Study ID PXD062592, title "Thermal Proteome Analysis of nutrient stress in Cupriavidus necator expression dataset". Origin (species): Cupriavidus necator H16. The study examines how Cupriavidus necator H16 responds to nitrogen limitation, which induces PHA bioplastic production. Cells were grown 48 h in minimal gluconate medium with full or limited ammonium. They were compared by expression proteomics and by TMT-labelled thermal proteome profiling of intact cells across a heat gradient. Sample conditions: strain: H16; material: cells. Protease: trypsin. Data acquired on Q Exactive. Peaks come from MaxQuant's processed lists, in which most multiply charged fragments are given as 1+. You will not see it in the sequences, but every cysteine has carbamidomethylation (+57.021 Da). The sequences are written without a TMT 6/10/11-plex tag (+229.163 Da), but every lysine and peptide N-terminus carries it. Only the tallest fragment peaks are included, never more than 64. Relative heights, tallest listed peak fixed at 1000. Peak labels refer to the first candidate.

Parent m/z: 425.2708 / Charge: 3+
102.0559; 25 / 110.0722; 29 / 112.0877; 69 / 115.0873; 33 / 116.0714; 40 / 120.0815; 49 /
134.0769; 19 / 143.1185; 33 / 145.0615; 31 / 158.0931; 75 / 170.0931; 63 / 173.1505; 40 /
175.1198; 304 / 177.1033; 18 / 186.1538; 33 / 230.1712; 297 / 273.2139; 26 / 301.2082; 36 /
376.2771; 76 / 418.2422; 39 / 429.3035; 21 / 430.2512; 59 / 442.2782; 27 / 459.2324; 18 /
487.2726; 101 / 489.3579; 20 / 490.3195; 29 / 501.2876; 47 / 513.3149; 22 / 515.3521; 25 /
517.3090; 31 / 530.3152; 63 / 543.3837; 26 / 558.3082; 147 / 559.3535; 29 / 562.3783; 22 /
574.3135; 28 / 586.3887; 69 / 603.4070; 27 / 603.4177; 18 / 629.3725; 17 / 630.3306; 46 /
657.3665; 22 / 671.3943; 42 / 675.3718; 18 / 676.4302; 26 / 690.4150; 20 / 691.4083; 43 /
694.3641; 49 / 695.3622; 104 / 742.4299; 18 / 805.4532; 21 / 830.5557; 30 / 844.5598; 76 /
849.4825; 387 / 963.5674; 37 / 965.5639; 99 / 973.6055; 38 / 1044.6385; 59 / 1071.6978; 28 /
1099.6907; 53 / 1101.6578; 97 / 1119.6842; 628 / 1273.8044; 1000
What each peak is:
- y1+, 175.1198
- y3+, 603.4177
- y6+, 844.5598
- y7+, 973.6055
- b1+, 301.2082
- b2+, 430.2512
- b3+, 487.2726
- b4+, 558.3082
- b5+, 671.3943
- b6+, 742.4299
- b7+, 1099.6907
- y1-NH3+, 158.0931
- y2-NH3+, 515.3521
- y3-NH3+, 586.3887
- a1+, 273.2139
- a4+, 530.3152
- a7+, 1071.6978
- precursor+, 1273.8044
- imm E, 102.0559
- imm R-NH3, 112.0877
- tag ion, 230.1712
Peptide call: AEGAIAKR
Match confidence: secure
Calculated monoisotopic mass: 1272.7920 Da | Precursor mass error: -1.1 ppm | Matched intensity: 50% | Bonds covered: 7 of 7 | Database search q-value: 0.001 | Measured neutral mass: 1272.791 Da | Order not shown by the fragments: none